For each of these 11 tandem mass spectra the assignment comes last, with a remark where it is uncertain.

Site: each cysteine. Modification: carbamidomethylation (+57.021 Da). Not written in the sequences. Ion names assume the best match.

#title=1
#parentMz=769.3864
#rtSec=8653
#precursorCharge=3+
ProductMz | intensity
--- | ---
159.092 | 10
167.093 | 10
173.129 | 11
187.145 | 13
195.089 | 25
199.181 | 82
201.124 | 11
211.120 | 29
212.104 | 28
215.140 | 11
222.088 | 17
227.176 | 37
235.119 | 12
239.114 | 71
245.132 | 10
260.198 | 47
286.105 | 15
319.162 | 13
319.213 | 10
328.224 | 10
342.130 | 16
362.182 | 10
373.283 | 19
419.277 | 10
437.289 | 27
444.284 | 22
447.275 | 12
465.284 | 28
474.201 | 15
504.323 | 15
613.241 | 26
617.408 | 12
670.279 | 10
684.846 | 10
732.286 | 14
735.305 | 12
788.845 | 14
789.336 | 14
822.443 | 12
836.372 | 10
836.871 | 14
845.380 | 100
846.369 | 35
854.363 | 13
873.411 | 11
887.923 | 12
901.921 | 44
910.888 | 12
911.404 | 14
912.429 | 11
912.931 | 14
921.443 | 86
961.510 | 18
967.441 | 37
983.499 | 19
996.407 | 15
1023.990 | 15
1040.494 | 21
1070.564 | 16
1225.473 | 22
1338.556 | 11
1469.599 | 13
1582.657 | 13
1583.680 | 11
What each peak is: none made
Proposed sequence: none found
Neutral mass: 2305.137 Da

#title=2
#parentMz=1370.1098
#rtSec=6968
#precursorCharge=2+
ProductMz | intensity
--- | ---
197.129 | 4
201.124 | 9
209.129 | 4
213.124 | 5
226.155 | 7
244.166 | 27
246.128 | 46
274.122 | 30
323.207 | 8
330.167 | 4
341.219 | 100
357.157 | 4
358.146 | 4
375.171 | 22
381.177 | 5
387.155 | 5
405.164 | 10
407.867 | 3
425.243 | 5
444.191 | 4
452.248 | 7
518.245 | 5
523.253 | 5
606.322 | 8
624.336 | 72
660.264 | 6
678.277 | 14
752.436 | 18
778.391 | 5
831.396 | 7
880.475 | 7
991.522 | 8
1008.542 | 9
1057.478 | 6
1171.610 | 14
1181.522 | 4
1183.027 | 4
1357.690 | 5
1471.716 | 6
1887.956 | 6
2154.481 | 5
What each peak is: 341.219 y3, 624.336 y6, 246.128 a2, 274.122 b2, 244.166 y2, 375.171 b3, 752.436 y7, 1171.610 y10, 678.277 b6, 405.164 TSTD internal, 1008.542 y9, 606.322 y6-H2O, 991.522 y9-NH3, 323.207 y3-H2O, 226.155 y2-H2O, 452.248 y4-H2O, 660.264 b6-H2O, 381.177 PGEP internal, 1357.690 y11, 444.191 b4-H2O, 330.167 TDI internal, 357.157 b3-H2O
Proposed sequence: CITSTDIDDDMNWYQQKPGEPPK isolated at M+1, 99%
Neutral mass: 2738.205 Da (M+1 peak); Stretches of unproven order: C1-I2, S4-D6, I7-N12, P18-E20, P22-K23

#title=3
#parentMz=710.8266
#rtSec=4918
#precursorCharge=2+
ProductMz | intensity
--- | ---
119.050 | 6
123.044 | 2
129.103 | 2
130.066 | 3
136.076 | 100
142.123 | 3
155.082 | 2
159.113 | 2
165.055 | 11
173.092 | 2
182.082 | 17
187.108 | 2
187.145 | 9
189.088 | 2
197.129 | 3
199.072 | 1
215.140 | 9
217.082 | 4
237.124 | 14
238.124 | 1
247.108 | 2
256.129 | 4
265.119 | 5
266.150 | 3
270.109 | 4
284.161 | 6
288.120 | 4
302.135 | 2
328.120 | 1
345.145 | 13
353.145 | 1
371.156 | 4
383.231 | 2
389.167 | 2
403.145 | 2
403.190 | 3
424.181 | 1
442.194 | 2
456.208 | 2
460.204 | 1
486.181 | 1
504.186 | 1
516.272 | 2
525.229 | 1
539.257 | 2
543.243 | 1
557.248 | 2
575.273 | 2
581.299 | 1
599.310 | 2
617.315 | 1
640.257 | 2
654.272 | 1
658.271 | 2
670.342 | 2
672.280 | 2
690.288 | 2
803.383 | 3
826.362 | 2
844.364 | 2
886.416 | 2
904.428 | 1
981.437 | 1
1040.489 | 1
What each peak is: 136.076 Y immonium, 182.082 y1, 237.124 TY-CO internal, 345.145 y2, 215.140 b2, 187.145 a2, 284.161 b3-H2O, 265.119 TY internal, 217.082 DT internal, 288.120 DTA internal, 270.109 DTA-H2O internal, 197.129 b2-H2O, 803.383 b8, 159.113 SV-CO internal, 155.082 TA-H2O internal, 383.231 b4-H2O, 173.092 TA internal, 389.167 TADT internal, 670.342 b7-H2O, 189.088 TS internal, 403.145 DTAD internal, 886.416 b9-H2O, 516.272 b5, 247.108 TY-H2O internal, 302.135 SVD internal, 187.108 SV internal, 599.310 b6-H2O, 904.428 b9, 199.072 DT-H2O internal, 617.315 b6
Proposed sequence: ITSVDTADTATYY, 99%
Precursor error: -1.3 ppm; Neutral mass: 1419.639 Da; Stretches of unproven order: I1-T2, S3-D5, A7-D8, A10-T11

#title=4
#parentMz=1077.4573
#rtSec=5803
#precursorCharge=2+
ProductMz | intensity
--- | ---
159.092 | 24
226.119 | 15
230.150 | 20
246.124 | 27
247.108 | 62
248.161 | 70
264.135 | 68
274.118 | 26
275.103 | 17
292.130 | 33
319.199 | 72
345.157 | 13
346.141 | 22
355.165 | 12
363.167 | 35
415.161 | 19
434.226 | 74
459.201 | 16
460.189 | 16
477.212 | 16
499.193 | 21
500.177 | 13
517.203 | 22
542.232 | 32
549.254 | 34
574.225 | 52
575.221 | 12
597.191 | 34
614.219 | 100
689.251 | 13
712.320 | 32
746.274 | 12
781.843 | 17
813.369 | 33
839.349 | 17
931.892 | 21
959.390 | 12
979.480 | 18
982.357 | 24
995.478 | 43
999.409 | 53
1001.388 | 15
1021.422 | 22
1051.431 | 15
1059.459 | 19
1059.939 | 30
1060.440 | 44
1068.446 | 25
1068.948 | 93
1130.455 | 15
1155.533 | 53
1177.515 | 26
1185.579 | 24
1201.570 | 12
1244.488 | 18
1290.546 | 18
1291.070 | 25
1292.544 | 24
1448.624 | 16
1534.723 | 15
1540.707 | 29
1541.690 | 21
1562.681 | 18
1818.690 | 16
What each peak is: 1068.948 prec-NH3++, 434.226 y4, 319.199 y3, 248.161 y2, 264.135 a2, 1155.533 y10, 574.225 b5-H2O, 363.167 b3, 549.254 y5, 813.369 y7, 292.130 b2, 712.320 y6, 274.118 b2-H2O, 1068.446 prec-H2O++, 159.092 W immonium, 982.357 b9-NH3, 1292.544 y11, 346.141 b3-NH3, 931.892 y17++, 230.150 y2-H2O, 415.161 ANDN internal, 1562.681 y14, 839.349 y15++, 781.843 y14++, 275.103 b2-NH3, 477.212 b4, 1818.690 b16-NH3, 460.189 b4-NH3, 1448.624 y13, 459.201 b4-H2O, 345.157 b3-H2O, 689.251 b6-NH3, 746.274 b7-NH3
Proposed sequence: QYANDNGVDGVWTYDDATK plus a sodium ion in place of a proton (+21.982 Da), site not determined, 90%
Neutral mass: 2152.900 Da

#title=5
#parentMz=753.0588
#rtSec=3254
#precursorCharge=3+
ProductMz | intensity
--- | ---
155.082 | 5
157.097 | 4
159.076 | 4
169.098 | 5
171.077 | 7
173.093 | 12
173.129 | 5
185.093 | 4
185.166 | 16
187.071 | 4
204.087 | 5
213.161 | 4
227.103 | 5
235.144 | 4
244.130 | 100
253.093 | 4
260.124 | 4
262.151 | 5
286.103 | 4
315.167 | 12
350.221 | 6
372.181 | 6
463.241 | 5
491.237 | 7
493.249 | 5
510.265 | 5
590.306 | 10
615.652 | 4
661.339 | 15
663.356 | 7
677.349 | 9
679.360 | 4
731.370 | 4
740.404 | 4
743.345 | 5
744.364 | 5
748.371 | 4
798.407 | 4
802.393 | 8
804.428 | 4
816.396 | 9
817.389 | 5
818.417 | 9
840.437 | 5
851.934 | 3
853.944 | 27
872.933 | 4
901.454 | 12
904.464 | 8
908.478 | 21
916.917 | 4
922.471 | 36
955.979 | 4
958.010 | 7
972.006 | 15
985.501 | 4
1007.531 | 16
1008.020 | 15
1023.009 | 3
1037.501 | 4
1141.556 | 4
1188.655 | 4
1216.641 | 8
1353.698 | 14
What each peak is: 244.130 y2, 922.471 b20++, 853.944 b19++, 185.166 a2, 1007.531 b22++, 972.006 b21++, 1353.698 b14, 315.167 y3, 677.349 b14++, 818.417 b18++, 904.464 y10, 1216.641 b13, 491.237 PGGAAH internal, 169.098 PA internal, 227.103 y2-NH3, 155.082 PG internal, 1188.655 a13, 740.404 b7, 213.161 b2, 985.501 y21-H2O++, 1023.009 y22++
Proposed sequence: VLGGQERPGPGPAHPGGAAHVAPQ, 90%
Precursor error: +1.5 ppm; Neutral mass: 2256.155 Da; Stretches of unproven order: V1-L2, G3-R7, P8-A13, P15-A18, P23-Q24

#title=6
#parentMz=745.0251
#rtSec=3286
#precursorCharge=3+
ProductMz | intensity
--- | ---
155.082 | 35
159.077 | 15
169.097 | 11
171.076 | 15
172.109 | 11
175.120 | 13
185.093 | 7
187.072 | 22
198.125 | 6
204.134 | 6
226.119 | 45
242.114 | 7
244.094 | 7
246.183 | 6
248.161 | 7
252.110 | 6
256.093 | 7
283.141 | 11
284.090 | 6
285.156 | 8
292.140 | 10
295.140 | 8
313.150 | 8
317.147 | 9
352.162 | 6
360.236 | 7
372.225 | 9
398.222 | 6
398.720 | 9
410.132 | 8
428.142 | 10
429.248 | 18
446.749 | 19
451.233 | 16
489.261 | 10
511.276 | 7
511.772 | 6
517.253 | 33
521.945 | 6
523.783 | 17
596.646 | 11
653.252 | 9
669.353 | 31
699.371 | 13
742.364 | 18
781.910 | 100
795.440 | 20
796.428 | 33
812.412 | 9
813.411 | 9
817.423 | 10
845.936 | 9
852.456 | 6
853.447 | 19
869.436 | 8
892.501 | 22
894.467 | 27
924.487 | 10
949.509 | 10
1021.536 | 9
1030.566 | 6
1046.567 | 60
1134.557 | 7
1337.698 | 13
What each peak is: 781.910 y18++, 1046.567 y12, 226.119 PGA internal, 155.082 PG internal, 517.253 PGAPGH internal, 669.353 y15++, 894.467 y21++, 892.501 y10, 187.072 b2, 795.440 y9, 446.749 y10++, 523.783 y12++, 451.233 PGAPGA internal, 159.077 a2, 1337.698 y15, 283.141 GAPG internal, 169.097 AP internal, 817.423 y19++, 949.509 y11, 292.140 PGH internal, 428.142 b5-H2O, 653.252 b8-H2O, 845.936 y20++, 313.150 SPGA internal, 185.093 SP internal, 242.114 GSP internal, 204.134 y2, 284.090 b3-H2O, 398.222 y9++
Proposed sequence: GEN[Deamidated]GSPGAPGAPGHPGPPGPVGPSGK, 85% / something else, 15%
Precursor error: -1.1 ppm; Neutral mass: 2232.053 Da; Stretches of unproven order: G1-E2, N3-S5, P9-A11, P12-H14, P18-S24, G25-K26

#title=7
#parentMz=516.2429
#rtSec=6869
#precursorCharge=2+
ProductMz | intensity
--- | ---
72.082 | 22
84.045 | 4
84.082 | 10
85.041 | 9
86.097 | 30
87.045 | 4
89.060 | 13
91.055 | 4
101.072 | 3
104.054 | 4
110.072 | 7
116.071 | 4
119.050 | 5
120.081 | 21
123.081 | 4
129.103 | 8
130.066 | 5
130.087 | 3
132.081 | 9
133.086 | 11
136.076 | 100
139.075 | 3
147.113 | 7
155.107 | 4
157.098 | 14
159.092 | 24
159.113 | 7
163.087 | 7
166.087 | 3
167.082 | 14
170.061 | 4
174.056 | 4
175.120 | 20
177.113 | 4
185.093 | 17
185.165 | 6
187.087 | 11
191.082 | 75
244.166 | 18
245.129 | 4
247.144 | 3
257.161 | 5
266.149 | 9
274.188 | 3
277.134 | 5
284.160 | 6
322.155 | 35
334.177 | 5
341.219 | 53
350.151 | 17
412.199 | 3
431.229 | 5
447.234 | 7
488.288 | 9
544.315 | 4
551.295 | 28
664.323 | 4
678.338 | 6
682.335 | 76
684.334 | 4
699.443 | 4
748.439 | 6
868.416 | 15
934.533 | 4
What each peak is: 136.076 Y immonium, 682.335 y5, 322.155 a2, 551.295 y4, 159.092 W immonium, 72.082 V immonium, 175.120 y1, 350.151 b2, 868.416 y6, 447.234 y3-NH3, 257.161 y2-NH3, 664.323 y5-H2O, 104.054 M immonium, 274.188 y2
Proposed sequence: YWMSW[Trp->Kynurenin]VR, 90%
Precursor error: +1.7 ppm; Neutral mass: 1030.471 Da; Stretches of unproven order: S4-W5

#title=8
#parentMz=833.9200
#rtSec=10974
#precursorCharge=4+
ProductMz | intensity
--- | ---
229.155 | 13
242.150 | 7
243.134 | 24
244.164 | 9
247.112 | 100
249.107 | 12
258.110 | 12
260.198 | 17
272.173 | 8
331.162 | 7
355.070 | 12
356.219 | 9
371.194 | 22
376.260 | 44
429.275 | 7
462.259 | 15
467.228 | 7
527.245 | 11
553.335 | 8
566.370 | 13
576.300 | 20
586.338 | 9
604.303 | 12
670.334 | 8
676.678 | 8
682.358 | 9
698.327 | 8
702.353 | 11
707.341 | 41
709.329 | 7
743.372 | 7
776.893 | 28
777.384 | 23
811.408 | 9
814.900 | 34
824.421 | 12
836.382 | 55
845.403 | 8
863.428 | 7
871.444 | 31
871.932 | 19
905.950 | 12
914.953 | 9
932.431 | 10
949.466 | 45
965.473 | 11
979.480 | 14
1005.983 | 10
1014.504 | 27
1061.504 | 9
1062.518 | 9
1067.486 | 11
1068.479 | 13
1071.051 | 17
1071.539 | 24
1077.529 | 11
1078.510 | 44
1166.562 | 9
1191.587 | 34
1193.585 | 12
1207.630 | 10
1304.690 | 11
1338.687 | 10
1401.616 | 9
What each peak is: 836.382 y7, 949.466 y8, 1078.510 y9, 707.341 y6, 814.900 b15++, 1191.587 y10, 871.444 b16++, 1014.504 b19++, 243.134 LE internal, 777.384 b14-H2O++, 576.300 y5, 260.198 y2, 1071.051 b20++, 462.259 y4, 905.950 b17-H2O++, 965.473 y26+++, 1304.690 y11, 527.245 PN[Deamidated]GEK internal, 932.431 y8-NH3, 1005.983 b19-NH3++, 1062.518 y19++, 914.953 b17++, 356.219 LLE internal, 553.335 b5, 676.678 b19+++, 743.372 y13-H2O++
Proposed sequence: IVKPN[Deamidated]GEKPDEFESGISQALLELEMNSDLK isolated at M+1, 90%
Neutral mass: 3331.651 Da (M+1 peak); Stretches of unproven order: I1-P4, G6-E11, F12-G15, Q18-A19, S27-D28, L29-K30

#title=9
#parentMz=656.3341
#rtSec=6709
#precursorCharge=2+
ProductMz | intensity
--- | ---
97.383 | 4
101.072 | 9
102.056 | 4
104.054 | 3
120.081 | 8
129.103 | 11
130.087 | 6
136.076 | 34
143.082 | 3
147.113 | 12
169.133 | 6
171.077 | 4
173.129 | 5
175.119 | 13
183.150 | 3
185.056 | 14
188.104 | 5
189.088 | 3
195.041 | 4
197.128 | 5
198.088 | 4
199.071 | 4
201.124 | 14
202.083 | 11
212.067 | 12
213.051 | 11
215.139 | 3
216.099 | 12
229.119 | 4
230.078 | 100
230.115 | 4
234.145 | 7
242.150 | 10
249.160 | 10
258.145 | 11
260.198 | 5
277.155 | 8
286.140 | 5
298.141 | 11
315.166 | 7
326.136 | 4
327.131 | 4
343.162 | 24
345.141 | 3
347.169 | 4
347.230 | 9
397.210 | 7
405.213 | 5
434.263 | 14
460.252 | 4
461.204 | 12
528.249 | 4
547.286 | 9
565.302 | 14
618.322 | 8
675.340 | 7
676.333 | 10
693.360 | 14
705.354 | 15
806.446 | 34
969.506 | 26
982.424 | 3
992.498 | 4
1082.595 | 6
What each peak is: 230.078 b2, 806.446 y7, 136.076 Y immonium, 969.506 y8, 343.162 b3, 693.360 y6, 565.302 y5, 434.263 y4, 201.124 SL internal, 212.067 b2-H2O, 147.113 y1, 213.051 b2-NH3, 202.083 a2, 129.103 y1-H2O, 676.333 y6-NH3, 249.160 LY-CO internal, 242.150 LQ internal, 347.230 y3, 101.072 Q immonium, 277.155 LY internal, 315.166 a3, 130.087 y1-NH3, 1082.595 y9, 260.198 y2, 173.129 SL-CO internal, 405.213 YLQ internal, 326.136 b3-NH3, 104.054 M immonium
Proposed sequence: N[Deamidated]NLYLQMSSLK, 60% / NN[Deamidated]LYLQMSSLK, 35%
These differ only in where the modification sits.
Neutral mass: 1310.654 Da

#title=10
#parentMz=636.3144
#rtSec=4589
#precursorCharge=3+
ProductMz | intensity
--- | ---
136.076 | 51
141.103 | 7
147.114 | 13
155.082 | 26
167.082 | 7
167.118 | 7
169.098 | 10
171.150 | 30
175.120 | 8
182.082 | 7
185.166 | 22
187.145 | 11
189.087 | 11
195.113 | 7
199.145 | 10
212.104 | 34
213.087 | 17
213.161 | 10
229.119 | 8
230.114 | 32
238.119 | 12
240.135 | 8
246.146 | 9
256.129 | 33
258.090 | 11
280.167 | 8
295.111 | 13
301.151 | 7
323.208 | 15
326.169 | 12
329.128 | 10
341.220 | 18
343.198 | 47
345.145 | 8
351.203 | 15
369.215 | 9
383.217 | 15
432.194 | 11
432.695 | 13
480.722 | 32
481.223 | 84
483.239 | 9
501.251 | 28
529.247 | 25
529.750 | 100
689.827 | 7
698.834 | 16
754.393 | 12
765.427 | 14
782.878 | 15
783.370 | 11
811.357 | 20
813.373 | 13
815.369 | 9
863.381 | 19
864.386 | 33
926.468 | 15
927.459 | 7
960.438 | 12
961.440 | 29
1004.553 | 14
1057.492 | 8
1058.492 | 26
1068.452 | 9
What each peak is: 343.198 y3, 256.129 b3, 155.082 b2, 341.220 a4, 698.834 b12++, 351.203 b4-H2O, 782.878 b14++, 238.119 b3-H2O, 754.393 b7, 326.169 y3-NH3, 369.215 b4, 246.146 y2, 229.119 y2-NH3, 689.827 b12-H2O++
Proposed sequence: GPTIKPCPPCKCPAPNL, 90%
Precursor error: -2.6 ppm; Neutral mass: 1905.921 Da; Stretches of unproven order: G1-P2, K5-C7, P8-C12, P13-A14, N16-L17

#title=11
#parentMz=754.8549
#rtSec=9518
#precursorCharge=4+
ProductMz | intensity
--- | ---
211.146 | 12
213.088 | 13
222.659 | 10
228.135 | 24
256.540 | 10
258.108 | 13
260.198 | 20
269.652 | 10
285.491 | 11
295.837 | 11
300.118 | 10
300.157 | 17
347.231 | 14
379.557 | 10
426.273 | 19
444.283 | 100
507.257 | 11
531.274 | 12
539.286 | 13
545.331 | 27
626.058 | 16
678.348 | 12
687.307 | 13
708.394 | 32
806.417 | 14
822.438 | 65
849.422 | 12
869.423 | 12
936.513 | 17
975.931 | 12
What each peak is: 444.283 y4, 822.438 y7, 708.394 y6, 545.331 y5, 260.198 y2, 426.273 y4-H2O, 347.231 y3
Proposed sequence: HFPGNKLEWMGYIGYDGNN[Deamidated]NYTPSLK, 30% / HFPGN[Deamidated]KLEWMGYIGYDGNNNYTPSLK, 10% / HFPGNKLEWMGYIGYDGN[Deamidated]NNYTPSLK, 5% / something else, 55%
Neutral mass: 3015.390 Da

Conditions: The proteins underwent trypsin digestion. Acquired on Q Exactive HF with HCD.